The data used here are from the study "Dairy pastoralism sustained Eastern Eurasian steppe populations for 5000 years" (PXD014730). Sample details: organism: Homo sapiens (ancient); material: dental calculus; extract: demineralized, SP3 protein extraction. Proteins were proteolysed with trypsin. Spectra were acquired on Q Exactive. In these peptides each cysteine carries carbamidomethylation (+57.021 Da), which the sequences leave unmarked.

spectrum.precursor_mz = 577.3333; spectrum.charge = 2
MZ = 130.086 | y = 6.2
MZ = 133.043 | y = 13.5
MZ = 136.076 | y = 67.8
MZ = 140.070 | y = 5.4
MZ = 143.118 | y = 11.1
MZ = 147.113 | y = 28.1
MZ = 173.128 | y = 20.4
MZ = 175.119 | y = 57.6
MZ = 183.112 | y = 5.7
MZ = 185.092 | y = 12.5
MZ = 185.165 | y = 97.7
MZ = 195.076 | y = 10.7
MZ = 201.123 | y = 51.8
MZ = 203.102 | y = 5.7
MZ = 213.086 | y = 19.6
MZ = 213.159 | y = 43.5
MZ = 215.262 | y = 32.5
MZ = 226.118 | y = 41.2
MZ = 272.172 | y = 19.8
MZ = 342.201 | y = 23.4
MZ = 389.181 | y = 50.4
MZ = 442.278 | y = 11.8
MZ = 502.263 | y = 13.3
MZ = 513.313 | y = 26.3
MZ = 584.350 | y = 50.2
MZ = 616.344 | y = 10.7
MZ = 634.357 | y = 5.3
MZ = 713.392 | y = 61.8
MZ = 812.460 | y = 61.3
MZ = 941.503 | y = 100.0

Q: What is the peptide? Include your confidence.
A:
* LVEVEAAAVPR - 99%

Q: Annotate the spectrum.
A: [(175.12, "y(1)"), (185.17, "a(2)"), (213.16, "b(2)"), (272.17, "y(2)"), (342.20, "b(3)"), (442.28, "y(4)"), (513.31, "y(5)"), (584.35, "y(6)"), (713.39, "y(7)"), (812.46, "y(8)"), (941.50, "y(9)")]

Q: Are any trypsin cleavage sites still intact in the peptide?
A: Zero.

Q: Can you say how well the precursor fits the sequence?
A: A theoretical m/z of 577.3324 puts the error at +1.5 ppm.